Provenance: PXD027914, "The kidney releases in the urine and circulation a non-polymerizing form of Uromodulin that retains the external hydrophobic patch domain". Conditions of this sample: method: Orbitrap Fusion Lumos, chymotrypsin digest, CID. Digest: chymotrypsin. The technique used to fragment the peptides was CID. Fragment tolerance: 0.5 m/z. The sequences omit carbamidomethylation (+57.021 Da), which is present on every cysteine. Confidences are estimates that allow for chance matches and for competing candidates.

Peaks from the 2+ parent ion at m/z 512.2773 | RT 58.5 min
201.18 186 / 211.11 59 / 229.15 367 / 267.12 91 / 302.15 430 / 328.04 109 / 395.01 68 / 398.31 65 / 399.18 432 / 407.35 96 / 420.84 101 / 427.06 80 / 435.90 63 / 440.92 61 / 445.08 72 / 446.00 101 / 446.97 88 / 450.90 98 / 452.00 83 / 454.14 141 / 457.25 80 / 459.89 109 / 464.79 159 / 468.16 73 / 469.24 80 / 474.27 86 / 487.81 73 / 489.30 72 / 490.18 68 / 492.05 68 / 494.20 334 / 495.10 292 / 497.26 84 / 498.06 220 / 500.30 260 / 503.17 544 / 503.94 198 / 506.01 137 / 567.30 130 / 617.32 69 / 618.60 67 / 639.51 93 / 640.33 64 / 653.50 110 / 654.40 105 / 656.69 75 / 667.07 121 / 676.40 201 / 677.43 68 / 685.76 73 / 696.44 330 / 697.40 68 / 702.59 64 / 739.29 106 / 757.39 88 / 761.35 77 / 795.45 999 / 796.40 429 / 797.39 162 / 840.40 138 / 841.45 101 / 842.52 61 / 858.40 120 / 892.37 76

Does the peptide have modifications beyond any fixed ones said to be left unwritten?
Nope.

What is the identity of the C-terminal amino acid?
L/I, leucine or isoleucine.

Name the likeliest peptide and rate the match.
VEVEIHAGGL, probability 99%

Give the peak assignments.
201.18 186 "a2" / 211.11 59 "b2-H2O" / 229.15 367 "b2" / 267.12 91 "?" / 302.15 430 "?" / 328.04 109 "b3" / 395.01 68 "?" / 398.31 65 "y8++" / 399.18 432 "?" / 407.35 96 "?" / 420.84 101 "?" / 427.06 80 "?" / 435.90 63 "?" / 440.92 61 "?" / 445.08 72 "?" / 446.00 101 "?" / 446.97 88 "?" / 450.90 98 "?" / 452.00 83 "?" / 454.14 141 "y5" / 457.25 80 "b4" / 459.89 109 "?" / 464.79 159 "?" / 468.16 73 "?" / 469.24 80 "?" / 474.27 86 "?" / 487.81 73 "?" / 489.30 72 "?" / 490.18 68 "?" / 492.05 68 "?" / 494.20 334 "?" / 495.10 292 "?" / 497.26 84 "?" / 498.06 220 "?" / 500.30 260 "?" / 503.17 544 "precursor-H2O++" / 503.94 198 "?" / 506.01 137 "?" / 567.30 130 "y6" / 617.32 69 "?" / 618.60 67 "?" / 639.51 93 "?" / 640.33 64 "?" / 653.50 110 "?" / 654.40 105 "?" / 656.69 75 "?" / 667.07 121 "?" / 676.40 201 "?" / 677.43 68 "?" / 685.76 73 "?" / 696.44 330 "y7" / 697.40 68 "y7 13C" / 702.59 64 "?" / 739.29 106 "?" / 757.39 88 "?" / 761.35 77 "?" / 795.45 999 "y8" / 796.40 429 "y8 13C" / 797.39 162 "?" / 840.40 138 "?" / 841.45 101 "?" / 842.52 61 "?" / 858.40 120 "?" / 892.37 76 "b9"

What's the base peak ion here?
m/z 795.45 is labelled y8, which refers to the last 8 residues (VEIHAGGL), charge 1+.

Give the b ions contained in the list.
b2, b3, b4 and b9.

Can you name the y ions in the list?
y5, y6, y7 and y8.